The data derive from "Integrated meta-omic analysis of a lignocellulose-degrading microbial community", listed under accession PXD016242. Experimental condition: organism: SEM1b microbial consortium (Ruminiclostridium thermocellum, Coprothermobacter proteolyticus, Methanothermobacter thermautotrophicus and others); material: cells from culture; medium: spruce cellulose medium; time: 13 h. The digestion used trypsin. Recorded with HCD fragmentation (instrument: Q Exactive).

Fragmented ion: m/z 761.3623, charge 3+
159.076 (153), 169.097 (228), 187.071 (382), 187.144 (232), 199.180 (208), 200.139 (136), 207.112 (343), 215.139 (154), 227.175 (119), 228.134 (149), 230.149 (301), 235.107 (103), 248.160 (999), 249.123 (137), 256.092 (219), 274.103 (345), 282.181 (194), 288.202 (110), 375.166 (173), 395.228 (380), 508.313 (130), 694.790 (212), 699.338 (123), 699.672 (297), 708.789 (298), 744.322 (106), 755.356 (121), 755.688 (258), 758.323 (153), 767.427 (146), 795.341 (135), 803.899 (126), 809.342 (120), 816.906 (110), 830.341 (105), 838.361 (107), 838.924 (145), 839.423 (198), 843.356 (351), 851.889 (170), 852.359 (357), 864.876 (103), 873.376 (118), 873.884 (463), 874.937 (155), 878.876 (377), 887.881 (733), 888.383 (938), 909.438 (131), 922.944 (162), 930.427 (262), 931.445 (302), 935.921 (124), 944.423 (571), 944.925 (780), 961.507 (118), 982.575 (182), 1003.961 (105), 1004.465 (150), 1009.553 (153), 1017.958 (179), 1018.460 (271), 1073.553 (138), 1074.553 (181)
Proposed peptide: ADSFNAAGGPLFTEVTSALFTK + a calcium ion in place of two protons (+37.947 Da) (site open) (40%); something unlisted (60%)
Measured neutral mass: 2281.065 Da
Annotated peaks: y2 248.16, b10 888.38, b2 187.07, y3 395.23, b3 274.10, y18 2+ 931.45, y2-H2O 230.15, y20 3+ isotope 699.67, prec-NH3 3+ 755.69, b3-H2O 256.09, y18-NH3 2+ 922.94, a2 159.08, y7 767.43, y4 508.31, y20 3+ 699.34, prec-H2O 3+ 755.36